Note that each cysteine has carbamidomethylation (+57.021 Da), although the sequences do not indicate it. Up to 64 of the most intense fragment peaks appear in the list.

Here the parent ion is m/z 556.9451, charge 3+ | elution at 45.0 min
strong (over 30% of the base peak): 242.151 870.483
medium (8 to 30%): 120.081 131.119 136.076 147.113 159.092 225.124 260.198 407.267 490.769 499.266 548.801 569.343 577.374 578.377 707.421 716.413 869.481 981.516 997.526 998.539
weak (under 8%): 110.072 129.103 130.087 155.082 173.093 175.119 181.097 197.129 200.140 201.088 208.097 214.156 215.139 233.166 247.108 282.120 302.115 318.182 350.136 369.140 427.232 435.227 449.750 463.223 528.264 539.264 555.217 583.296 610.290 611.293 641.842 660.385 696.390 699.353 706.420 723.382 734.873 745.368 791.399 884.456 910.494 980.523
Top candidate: EAADWVSGHFPSPIR (0.99)
Molecular formula: C76H109N21O22
Precursor error: +4.7 ppm
Residues whose order the peaks leave open: E1-A2, G8-H9, P11-I14
Labelled peaks:
175.119 y1+
569.343 y5+
716.413 y6+
910.494 y8+
997.526 y9+
499.266 y9++
548.801 y10++
641.842 y11++
699.353 y12++
734.873 y13++
201.088 b2+
369.140 b4-H2O+
555.217 b5-H2O+
173.093 a2+
282.120 int. SGH
110.072 Imm-H
120.081 Imm-F
159.092 Imm-W

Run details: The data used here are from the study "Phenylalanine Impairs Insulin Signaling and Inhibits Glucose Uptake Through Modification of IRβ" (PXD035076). The sample comes from Homo sapiens. Sample conditions: strain: HepG2; material: cells; genotype: ectopic expression of FLAG-tagged insulin receptor; extract: anti-FLAG immunoprecipitation of insulin receptor, on-bead trypsin digest. Protease for the digest: trypsin. The mass spectrometer used was Orbitrap Fusion Lumos, with HCD as the fragmentation method.